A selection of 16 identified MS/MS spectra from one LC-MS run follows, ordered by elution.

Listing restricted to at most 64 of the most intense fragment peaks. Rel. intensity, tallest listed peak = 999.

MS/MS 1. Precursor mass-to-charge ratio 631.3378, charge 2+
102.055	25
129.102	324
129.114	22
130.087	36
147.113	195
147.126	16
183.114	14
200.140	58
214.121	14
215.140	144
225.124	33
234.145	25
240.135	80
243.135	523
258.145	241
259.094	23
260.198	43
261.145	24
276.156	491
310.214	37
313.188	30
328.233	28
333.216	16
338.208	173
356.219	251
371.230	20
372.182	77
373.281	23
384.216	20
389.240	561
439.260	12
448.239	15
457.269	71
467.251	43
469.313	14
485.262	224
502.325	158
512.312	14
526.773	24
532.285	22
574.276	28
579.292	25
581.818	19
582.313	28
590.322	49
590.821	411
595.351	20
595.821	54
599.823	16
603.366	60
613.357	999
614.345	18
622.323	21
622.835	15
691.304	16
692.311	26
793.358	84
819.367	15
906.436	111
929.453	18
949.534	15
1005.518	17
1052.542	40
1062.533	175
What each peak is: 147.113 (y1), 234.145 (y2), 333.216 (y3), 448.239 (y4), 692.311 (y6), 793.358 (y7), 906.436 (y8), 1005.518 (y9), 1062.533 (y10), 595.821 (y11^2+), 200.140 (b2), 469.313 (b5), 929.453 (b9), 129.102 (y1-H2O), 130.087 (y1-NH3), 183.114 (b2-NH3), 240.135 (b3-NH3), 622.323 (precursor-H2O^2+), 102.055 (imm E)
Rank 1: AKGVLTEDDVSK
Est. probability: 90%
Other possibilities: none

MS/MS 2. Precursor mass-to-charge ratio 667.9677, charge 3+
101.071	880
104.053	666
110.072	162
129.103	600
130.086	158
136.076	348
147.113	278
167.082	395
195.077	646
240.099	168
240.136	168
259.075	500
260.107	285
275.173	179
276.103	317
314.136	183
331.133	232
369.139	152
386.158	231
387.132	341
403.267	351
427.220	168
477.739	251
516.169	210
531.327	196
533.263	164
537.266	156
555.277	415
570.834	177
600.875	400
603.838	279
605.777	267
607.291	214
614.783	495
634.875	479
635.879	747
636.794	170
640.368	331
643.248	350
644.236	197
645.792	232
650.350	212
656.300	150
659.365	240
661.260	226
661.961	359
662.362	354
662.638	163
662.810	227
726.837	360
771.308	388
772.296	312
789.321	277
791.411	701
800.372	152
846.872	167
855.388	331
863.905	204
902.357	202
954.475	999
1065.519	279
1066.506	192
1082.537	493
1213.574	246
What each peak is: 147.113 (y1), 275.173 (y2), 403.267 (y3), 531.327 (y4), 662.362 (y5), 791.411 (y6), 954.475 (y7), 477.739 (y7^2+), 1082.537 (y8), 1213.574 (y9), 607.291 (y9^2+), 863.905 (y13^2+), 276.103 (b2), 661.260 (b5), 789.321 (b6), 129.103 (y1-H2O), 130.086 (y1-NH3), 1065.519 (y8-NH3), 533.263 (y8-NH3^2+), 662.810 (y10-NH3^2+), 726.837 (y11-NH3^2+), 855.388 (y13-NH3^2+), 259.075 (b2-NH3), 387.132 (b3-NH3), 643.248 (b5-H2O), 644.236 (b5-NH3), 771.308 (b6-H2O), 772.296 (b6-NH3), 902.357 (b7-H2O), 101.071 (a1), 661.961 (precursor-H2O^3+), 260.107 (internal QM), 104.053 (imm M), 136.076 (imm Y)
Rank 1: QM[Oxidation]QEQQMQYEMQKQK
Est. probability: 99%
Other possibilities: none

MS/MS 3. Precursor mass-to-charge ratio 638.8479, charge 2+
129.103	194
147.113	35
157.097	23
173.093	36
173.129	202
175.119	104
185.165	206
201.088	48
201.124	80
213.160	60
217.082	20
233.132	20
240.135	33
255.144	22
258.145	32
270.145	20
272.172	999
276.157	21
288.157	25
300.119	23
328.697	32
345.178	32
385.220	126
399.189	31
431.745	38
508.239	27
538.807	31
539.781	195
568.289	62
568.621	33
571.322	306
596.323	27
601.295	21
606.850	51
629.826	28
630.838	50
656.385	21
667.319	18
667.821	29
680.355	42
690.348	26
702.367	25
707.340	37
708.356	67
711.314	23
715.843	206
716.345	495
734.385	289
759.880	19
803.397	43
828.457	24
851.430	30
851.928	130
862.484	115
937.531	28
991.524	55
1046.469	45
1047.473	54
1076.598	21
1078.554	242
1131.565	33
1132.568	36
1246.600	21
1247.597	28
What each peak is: 147.113 (y1), 276.157 (y2), 1076.598 (y9), 538.807 (y9^2+), 201.088 (b2), 129.103 (y1-H2O), 258.145 (y2-H2O), 173.093 (a2), 606.850 (precursor-CH4SO^2+)
Rank 1: AEAEKLM[Oxidation]LVEK
Est. probability: 90%
Other possibilities: none
Likely co-fragmented peptide: SISEKYPLGER (2+, m/z 639.84): 175.119 (y1), 201.124 (b2), 288.157 (b3), 571.322 (y5), 708.356 (b6), 734.385 (y6), 862.484 (y7), 991.524 (y8), 1078.554 (y9)

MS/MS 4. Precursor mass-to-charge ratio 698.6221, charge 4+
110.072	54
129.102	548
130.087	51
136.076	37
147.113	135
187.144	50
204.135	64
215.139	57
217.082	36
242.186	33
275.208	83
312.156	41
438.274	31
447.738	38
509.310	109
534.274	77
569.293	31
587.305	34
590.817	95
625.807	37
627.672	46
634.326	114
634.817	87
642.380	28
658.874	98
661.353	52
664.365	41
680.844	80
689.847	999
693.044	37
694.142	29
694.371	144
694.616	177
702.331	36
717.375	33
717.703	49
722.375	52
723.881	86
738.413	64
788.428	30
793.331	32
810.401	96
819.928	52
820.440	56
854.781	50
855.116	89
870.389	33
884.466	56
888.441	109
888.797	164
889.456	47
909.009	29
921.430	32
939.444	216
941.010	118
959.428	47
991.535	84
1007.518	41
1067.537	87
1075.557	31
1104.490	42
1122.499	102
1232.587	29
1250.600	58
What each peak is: 147.113 (y1), 204.135 (y2), 722.375 (y6), 723.881 (y12^2+), 1075.557 (y18^2+), 717.375 (y18^3+), 854.781 (y22^3+), 642.380 (b6), 447.738 (b8^2+), 129.102 (y1-H2O), 130.087 (y1-NH3), 664.365 (b12-H2O^2+), 694.371 (precursor-NH3^4+), 110.072 (imm H), 694.616 (precursor-NH3^4+ M+1), 717.703 (y18^3+ M+1), 855.116 (y22^3+ M+1)
Rank 1: KTAELVHDVSKHPEKEQIFEEIGK
Est. probability: 90%
Other possibilities: none

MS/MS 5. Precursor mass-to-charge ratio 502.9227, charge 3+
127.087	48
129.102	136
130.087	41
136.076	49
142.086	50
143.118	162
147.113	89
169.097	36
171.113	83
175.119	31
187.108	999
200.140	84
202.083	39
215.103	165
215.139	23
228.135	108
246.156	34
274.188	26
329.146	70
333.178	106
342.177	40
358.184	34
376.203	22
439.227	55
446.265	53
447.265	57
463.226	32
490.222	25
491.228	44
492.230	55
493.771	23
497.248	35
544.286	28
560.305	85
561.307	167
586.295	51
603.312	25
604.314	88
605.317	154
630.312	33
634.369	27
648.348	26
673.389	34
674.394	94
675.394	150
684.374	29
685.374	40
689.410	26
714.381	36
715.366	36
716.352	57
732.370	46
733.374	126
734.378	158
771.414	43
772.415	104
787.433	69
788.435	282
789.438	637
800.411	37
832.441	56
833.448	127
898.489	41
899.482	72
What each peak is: 147.113 (y1), 586.295 (y4), 714.381 (y5), 439.227 (y6^2+), 630.312 (b6), 129.102 (y1-H2O), 130.087 (y1-NH3), 169.097 (b2-NH3), 497.248 (precursor-NH3^3+), 136.076 (imm Y)
Rank 1: KGIDTDYKEFYK
Est. probability: 90%
Other possibilities: none

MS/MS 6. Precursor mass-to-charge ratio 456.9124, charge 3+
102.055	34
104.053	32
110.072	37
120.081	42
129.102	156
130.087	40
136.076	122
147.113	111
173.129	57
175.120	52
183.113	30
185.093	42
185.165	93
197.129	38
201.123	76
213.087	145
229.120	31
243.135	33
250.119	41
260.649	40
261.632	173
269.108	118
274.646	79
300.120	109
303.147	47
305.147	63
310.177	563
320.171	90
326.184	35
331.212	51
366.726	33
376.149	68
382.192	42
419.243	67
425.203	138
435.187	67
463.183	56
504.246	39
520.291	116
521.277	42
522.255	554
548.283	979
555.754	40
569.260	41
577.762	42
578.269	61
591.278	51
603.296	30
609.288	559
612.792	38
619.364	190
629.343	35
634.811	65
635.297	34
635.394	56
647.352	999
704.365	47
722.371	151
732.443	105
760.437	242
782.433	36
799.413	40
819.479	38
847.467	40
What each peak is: 147.113 (y1), 310.177 (y2), 425.203 (y3), 522.255 (y4), 261.632 (y4^2+), 609.288 (y5), 305.147 (y5^2+), 722.371 (y6), 320.171 (b2), 419.243 (b3), 548.283 (b4), 274.646 (b4^2+), 647.352 (b5), 760.437 (b6), 847.467 (b7), 129.102 (y1-H2O), 130.087 (y1-NH3), 504.246 (y4-H2O), 591.278 (y5-H2O), 704.365 (y6-H2O), 303.147 (b2-NH3), 629.343 (b5-H2O), 521.277 (b9-H2O^2+), 603.296 (b10-NH3^2+), 520.291 (a4), 732.443 (a6), 173.129 (internal LS-CO), 183.113 (internal LS-H2O), 185.093 (internal SP), 201.123 (internal LS), 213.087 (internal PD), 229.120 (internal VE), 300.120 (internal SPD), 376.149 (internal PDY), 463.183 (internal SPDY), 102.055 (imm E), 136.076 (imm Y)
Rank 1: YRVEVLSPDYK
Est. probability: 99%
Other possibilities: none

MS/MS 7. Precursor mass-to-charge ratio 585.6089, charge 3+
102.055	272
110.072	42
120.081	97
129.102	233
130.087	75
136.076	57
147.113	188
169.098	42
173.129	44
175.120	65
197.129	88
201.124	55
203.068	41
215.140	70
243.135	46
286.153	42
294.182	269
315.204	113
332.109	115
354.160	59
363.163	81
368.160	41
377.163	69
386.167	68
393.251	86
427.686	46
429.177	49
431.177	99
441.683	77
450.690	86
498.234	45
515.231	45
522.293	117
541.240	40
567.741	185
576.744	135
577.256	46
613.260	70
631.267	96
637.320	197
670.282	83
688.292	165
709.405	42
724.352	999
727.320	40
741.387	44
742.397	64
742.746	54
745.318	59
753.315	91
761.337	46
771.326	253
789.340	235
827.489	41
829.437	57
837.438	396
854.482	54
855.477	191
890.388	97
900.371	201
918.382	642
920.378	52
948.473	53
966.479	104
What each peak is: 147.113 (y1), 294.182 (y2), 393.251 (y3), 197.129 (y3^2+), 522.293 (y4), 637.320 (y5), 724.352 (y6), 837.438 (y7), 966.479 (y8), 631.267 (b5), 688.292 (b6), 789.340 (b7), 918.382 (b8), 129.102 (y1-H2O), 130.087 (y1-NH3), 948.473 (y8-H2O), 498.234 (b4-H2O), 613.260 (b5-H2O), 670.282 (b6-H2O), 771.326 (b7-H2O), 386.167 (b7-H2O^2+), 900.371 (b8-H2O), 450.690 (b8-H2O^2+), 102.055 (a1), 890.388 (a8), 173.129 (internal IS-CO), 201.124 (internal IS), 203.068 (internal SD), 215.140 (internal EI-CO), 243.135 (internal EI), 286.153 (internal RE), 332.109 (internal SDE), 431.177 (internal SDEV), 120.081 (imm F)
Rank 1: ETREDGTEISDEVFK
Est. probability: 99%
Other possibilities: none

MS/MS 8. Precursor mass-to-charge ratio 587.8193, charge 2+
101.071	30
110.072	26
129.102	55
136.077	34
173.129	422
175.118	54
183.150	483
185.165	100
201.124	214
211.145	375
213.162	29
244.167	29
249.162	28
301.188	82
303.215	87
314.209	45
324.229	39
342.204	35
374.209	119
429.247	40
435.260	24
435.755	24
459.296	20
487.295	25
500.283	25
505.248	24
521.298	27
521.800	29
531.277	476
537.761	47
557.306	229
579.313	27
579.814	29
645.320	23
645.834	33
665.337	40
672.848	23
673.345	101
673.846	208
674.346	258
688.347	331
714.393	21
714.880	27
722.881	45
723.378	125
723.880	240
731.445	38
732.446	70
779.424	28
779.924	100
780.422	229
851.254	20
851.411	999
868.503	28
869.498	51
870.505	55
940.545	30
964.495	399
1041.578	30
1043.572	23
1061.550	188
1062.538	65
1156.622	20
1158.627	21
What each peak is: 244.167 (y2), 301.188 (y3), 429.247 (y4), 500.283 (y5), 557.306 (y6), 688.347 (y7), 851.411 (y8), 964.495 (y9), 1061.550 (y10), 531.277 (y10^2+), 211.145 (b2), 324.229 (b3), 487.295 (b4), 129.102 (y1-H2O), 183.150 (a2), 459.296 (a4), 374.209 (internal PIY), 505.248 (internal PIYM), 101.071 (imm Q), 136.077 (imm Y)
Rank 1: IPIYMGAQGPK
Est. probability: 99%
Other possibilities: none

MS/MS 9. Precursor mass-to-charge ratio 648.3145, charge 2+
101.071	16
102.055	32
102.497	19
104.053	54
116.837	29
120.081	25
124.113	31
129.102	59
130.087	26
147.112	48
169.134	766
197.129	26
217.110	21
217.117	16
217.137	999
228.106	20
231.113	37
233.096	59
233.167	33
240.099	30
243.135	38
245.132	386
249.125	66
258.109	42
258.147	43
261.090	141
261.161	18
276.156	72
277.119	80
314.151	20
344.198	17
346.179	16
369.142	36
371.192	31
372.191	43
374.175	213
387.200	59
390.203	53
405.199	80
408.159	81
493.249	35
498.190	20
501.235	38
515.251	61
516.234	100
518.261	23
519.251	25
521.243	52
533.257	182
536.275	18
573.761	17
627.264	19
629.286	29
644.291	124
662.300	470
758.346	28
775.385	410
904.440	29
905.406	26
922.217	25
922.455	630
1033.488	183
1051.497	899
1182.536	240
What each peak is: 147.112 (y1), 276.156 (y2), 405.199 (y3), 533.257 (y4), 662.300 (y5), 775.385 (y6), 922.455 (y7), 1051.497 (y8), 1182.536 (y9), 245.132 (b2), 374.175 (b3), 521.243 (b4), 129.102 (y1-H2O), 130.087 (y1-NH3), 258.147 (y2-H2O), 515.251 (y4-H2O), 516.234 (y4-NH3), 644.291 (y5-H2O), 904.440 (y7-H2O), 1033.488 (y8-H2O), 217.137 (a2), 346.179 (a3), 493.249 (a4), 233.096 (internal ME-CO), 233.167 (internal FI-CO), 240.099 (internal EQ-H2O), 243.135 (internal IE), 249.125 (internal EF-CO), 258.109 (internal EQ), 261.090 (internal ME), 261.161 (internal FI), 277.119 (internal EF), 371.192 (internal IEQ), 372.191 (internal EFI-H2O), 390.203 (internal EFI), 408.159 (internal MEF), 518.261 (internal FIEQ), 101.071 (imm Q), 102.055 (imm E), 104.053 (imm M), 120.081 (imm F)
Rank 1: LMEFIEQEEK
Est. probability: 99%
Other possibilities: none

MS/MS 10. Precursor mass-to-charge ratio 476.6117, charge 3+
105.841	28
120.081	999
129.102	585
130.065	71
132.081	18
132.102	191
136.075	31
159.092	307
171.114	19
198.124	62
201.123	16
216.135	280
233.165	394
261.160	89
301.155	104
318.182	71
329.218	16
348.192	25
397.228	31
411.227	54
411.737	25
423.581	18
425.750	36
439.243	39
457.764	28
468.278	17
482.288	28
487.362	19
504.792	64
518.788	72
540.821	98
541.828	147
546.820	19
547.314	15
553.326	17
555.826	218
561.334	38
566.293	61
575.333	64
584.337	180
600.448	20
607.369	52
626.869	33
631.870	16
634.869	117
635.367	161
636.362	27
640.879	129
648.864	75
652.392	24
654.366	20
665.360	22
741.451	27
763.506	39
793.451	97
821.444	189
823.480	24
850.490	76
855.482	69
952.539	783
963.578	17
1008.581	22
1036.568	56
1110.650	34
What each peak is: 132.102 (y1), 318.182 (y2), 855.482 (y7), 952.539 (y8), 540.821 (y9^2+), 584.337 (y10^2+), 640.879 (y11^2+), 261.160 (b2), 348.192 (b3), 457.764 (b8^2+), 1110.650 (b10), 555.826 (b10^2+), 648.864 (b11^2+), 575.333 (y10-H2O^2+), 631.870 (y11-H2O^2+), 546.820 (b10-H2O^2+), 547.314 (b10-NH3^2+), 233.165 (a2), 198.124 (internal SK-H2O), 201.123 (internal LS), 216.135 (internal SK), 329.218 (internal LSK), 439.243 (internal PNAR), 635.367 (internal PNARPV), 120.081 (imm F), 159.092 (imm W)
Rank 1: FLSKPNARPVWL
Est. probability: 99%
Other possibilities: none

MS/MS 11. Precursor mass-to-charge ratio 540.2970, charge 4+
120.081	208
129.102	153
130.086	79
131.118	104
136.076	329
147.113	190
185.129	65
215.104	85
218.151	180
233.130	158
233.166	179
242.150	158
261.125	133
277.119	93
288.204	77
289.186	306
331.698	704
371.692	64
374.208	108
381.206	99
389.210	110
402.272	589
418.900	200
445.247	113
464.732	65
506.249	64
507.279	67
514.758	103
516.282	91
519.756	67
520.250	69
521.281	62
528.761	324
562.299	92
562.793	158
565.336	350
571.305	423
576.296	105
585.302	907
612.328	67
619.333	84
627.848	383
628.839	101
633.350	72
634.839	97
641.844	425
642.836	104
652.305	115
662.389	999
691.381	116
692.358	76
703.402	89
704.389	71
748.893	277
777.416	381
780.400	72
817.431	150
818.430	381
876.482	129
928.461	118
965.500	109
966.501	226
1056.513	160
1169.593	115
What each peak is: 147.113 (y1), 218.151 (y2), 289.186 (y3), 402.272 (y4), 565.336 (y5), 662.389 (y6), 331.698 (y6^2+), 777.416 (y7), 389.210 (y7^2+), 876.482 (y8), 242.150 (b2), 652.305 (b6), 780.400 (b7), 1056.513 (b9), 528.761 (b9^2+), 1169.593 (b10), 585.302 (b10^2+), 641.844 (b11^2+), 691.381 (b12^2+), 748.893 (b13^2+), 129.102 (y1-H2O), 130.086 (y1-NH3), 519.756 (b9-H2O^2+), 520.250 (b9-NH3^2+), 576.296 (b10-H2O^2+), 185.129 (internal LA), 215.104 (internal VD), 233.130 (internal PY-CO), 261.125 (internal PY), 277.119 (internal FE), 374.208 (internal PYL), 445.247 (internal PYLA), 516.282 (internal PYLAA), 120.081 (imm F), 136.076 (imm Y)
Rank 1: LQSHGEKFEILVDPYLAAK
Est. probability: 99%
Other possibilities: none

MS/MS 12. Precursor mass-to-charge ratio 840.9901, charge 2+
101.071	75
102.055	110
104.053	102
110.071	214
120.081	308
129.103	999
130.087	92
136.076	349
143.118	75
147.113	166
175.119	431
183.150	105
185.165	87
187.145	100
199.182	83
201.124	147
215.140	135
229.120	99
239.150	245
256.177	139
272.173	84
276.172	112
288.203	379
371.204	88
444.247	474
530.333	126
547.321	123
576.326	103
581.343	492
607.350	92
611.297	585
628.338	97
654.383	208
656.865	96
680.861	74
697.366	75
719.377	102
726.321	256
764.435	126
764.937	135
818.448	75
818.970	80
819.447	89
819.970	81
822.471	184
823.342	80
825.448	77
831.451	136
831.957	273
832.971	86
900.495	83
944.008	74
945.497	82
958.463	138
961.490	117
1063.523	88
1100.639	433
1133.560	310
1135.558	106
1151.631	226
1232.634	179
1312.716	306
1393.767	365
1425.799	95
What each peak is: 175.119 (y1), 288.203 (y2), 530.333 (y4), 1100.639 (y9), 1312.716 (y11), 656.865 (y11^2+), 1425.799 (y12), 256.177 (b2), 581.343 (b5), 576.326 (b10^2+), 1393.767 (b12), 239.150 (b2-NH3), 764.435 (b7-NH3), 101.071 (imm Q), 102.055 (imm E)
Rank 1: VRIPDTVQIEIELR
Est. probability: 90%
Other possibilities: none

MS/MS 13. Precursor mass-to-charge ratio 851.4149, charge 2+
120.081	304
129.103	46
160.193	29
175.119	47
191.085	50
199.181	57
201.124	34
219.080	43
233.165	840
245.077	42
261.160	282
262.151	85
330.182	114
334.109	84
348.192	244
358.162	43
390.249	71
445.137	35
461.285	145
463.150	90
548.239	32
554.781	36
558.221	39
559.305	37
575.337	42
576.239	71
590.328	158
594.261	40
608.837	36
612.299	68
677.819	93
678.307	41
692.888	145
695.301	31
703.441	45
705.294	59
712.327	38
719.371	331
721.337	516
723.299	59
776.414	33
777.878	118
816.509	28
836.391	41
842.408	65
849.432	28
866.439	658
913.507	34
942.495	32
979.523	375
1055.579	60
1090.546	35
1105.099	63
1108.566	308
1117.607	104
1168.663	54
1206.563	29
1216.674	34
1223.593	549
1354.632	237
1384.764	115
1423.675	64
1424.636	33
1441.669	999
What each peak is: 175.119 (y1), 262.151 (y2), 390.249 (y3), 461.285 (y4), 590.328 (y5), 719.371 (y6), 866.439 (y7), 979.523 (y8), 1108.566 (y9), 554.781 (y9^2+), 1223.593 (y10), 612.299 (y10^2+), 1354.632 (y11), 677.819 (y11^2+), 1441.669 (y12), 721.337 (y12^2+), 777.878 (y13^2+), 261.160 (b2), 348.192 (b3), 594.261 (b5), 723.299 (b6), 836.391 (b7), 1090.546 (y9-H2O), 1206.563 (y10-NH3), 1424.636 (y12-NH3), 330.182 (b3-H2O), 705.294 (b6-H2O), 712.327 (b12-NH3^2+), 233.165 (a2), 842.408 (precursor-H2O^2+), 191.085 (internal SM-CO), 201.124 (internal IS), 219.080 (internal SM), 245.077 (internal DE), 334.109 (internal SMD), 358.162 (internal DEL), 463.150 (internal SMDE), 120.081 (imm F)
Rank 1: FISMDELFEEAKSR
Est. probability: 99%
Other possibilities: none
Likely co-fragmented peptide: LLNSDALKAEIPAVGEDIKVMGLR (3+, m/z 851.48): 575.337 (y5), 816.509 (y7), 1055.579 (b10), 1117.607 (y10), 1168.663 (b11), 1216.674 (y11), 1384.764 (y13)

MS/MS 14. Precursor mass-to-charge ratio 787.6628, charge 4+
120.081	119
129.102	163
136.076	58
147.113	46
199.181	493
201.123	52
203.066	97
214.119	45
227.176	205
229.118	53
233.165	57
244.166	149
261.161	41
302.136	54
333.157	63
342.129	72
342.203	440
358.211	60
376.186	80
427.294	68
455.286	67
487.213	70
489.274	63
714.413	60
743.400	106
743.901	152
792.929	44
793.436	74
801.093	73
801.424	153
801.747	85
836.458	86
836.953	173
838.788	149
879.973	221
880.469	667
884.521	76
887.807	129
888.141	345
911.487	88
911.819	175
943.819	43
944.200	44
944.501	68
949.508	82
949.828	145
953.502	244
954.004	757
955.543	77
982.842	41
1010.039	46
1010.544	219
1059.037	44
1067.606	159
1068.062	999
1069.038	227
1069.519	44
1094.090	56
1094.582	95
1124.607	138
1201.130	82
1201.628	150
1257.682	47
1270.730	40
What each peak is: 147.113 (y1), 879.973 (y15^2+), 1094.090 (y19^2+), 1201.130 (y21^2+), 801.093 (y21^3+), 1257.682 (y22^2+), 838.788 (y22^3+), 887.807 (y23^3+), 911.487 (y24^3+), 949.508 (y25^3+), 203.066 (b2), 302.136 (b3), 487.213 (b5), 801.424 (b15^2+), 129.102 (y1-H2O), 120.081 (imm F), 888.141 (y23^3+ M+1), 911.819 (y24^3+ M+1), 1201.628 (y21^2+ M+1)
Rank 1: SDVNAFIDVNGEKVLKEAEELEKNDTLK
Est. probability: 90%
Other possibilities: none
Likely co-fragmented peptide: LLDLFSSVSEGEKAGLSGVLNPK (3+, m/z 787.43): 227.176 (b2), 244.166 (y2), 342.203 (b3), 358.211 (y3), 455.286 (b4), 714.413 (y7), 884.521 (y9)

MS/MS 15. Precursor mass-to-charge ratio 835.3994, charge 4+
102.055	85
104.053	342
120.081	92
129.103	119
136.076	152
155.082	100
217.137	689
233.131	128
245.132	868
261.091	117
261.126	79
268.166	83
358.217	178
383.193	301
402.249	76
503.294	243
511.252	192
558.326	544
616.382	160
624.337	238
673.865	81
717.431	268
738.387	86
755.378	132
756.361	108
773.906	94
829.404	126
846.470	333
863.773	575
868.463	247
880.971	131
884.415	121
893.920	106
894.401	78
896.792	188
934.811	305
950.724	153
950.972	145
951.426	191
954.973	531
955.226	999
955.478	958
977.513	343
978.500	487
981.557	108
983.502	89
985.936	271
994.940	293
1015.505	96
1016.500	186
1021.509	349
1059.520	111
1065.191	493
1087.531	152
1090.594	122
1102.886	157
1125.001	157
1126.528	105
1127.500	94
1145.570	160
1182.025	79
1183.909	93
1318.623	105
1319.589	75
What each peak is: 402.249 (y3), 503.294 (y4), 616.382 (y5), 717.431 (y6), 846.470 (y7), 977.513 (y8), 1090.594 (y9), 261.126 (b2), 893.920 (b14^2+), 951.426 (b15^2+), 994.940 (b16^2+), 1125.001 (b18^2+), 985.936 (b16-H2O^2+), 233.131 (a2), 102.055 (imm E), 104.053 (imm M), 120.081 (imm F), 136.076 (imm Y)
Rank 1: M[Oxidation]IKDERWEGVYSFEDSPYLMETLTNLR
Est. probability: 90%
Other possibilities: none

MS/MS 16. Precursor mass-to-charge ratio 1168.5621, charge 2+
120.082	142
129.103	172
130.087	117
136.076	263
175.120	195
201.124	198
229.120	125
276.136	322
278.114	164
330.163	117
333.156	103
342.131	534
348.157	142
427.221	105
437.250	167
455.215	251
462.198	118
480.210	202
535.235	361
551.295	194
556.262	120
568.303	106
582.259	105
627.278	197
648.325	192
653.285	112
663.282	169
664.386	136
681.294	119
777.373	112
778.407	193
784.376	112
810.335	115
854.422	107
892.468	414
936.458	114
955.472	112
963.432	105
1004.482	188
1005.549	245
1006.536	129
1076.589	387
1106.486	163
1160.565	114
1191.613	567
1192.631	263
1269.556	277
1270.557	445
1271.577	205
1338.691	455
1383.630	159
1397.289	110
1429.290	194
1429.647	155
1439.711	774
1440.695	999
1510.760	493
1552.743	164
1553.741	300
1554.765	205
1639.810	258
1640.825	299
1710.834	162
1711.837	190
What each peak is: 535.235 (y5), 648.325 (y6), 777.373 (y7), 1106.486 (y10), 1269.556 (y11), 1552.743 (y14), 229.120 (b2), 330.163 (b3), 427.221 (b4), 556.262 (b5), 784.376 (b7), 129.103 (y1-H2O), 130.087 (y1-NH3), 653.285 (b6-H2O), 936.458 (b9-H2O), 201.124 (a2), 136.076 (imm Y), 1553.741 (y14 M+1)
Rank 1: DITPEDILGIYDDVEISEDGK
Est. probability: 99%
Other possibilities: none

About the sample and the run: Species listed for the study: Nitratidesulfovibrio vulgaris str. Hildenborough and Methanococcus maripaludis S2. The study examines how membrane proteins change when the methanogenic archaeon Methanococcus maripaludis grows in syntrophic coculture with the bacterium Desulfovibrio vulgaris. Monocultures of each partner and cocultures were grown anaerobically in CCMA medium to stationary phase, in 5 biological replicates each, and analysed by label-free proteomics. Sample details: treatment: monoculture; material: whole cells; medium: CCMA medium, anaerobic, 37 °C; time: stationary phase. The peptides result from digestion with trypsin. The peptide ions were fragmented by HCD; the mass spectrometer was Orbitrap Exploris 480.